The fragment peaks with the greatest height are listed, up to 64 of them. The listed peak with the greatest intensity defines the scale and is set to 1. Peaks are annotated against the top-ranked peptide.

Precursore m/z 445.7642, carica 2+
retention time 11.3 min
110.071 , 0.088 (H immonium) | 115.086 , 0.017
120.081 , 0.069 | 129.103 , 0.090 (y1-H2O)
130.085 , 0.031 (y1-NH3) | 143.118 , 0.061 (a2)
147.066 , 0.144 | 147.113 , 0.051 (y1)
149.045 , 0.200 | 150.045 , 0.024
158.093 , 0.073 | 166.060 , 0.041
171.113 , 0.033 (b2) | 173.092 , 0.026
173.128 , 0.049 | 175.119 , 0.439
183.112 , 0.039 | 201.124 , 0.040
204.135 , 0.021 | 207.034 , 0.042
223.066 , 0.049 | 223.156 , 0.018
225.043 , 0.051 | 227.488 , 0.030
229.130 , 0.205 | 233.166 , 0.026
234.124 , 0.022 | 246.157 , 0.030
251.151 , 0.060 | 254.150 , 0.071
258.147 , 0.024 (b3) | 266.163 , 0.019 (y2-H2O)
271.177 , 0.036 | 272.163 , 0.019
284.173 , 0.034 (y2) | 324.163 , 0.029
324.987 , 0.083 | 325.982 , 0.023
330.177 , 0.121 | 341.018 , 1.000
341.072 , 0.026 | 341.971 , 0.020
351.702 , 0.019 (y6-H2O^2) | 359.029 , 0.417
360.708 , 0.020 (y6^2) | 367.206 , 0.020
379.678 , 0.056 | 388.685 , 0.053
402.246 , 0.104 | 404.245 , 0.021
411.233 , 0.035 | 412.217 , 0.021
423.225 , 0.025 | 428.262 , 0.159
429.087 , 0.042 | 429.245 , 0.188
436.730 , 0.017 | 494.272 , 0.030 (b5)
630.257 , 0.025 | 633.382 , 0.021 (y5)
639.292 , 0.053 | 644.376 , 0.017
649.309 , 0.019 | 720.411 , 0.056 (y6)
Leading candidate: AVSHVIHK - tentative, 45% / none of these - tentative, 55%
Measured neutral mass: 889.514 Da

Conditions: Sample source (organism): Bos taurus. Sample details: strain: Holstein; material: rumen epithelium. The proteins underwent trypsin digestion. MS2 spectra: HCD, acquired on Q Exactive HF.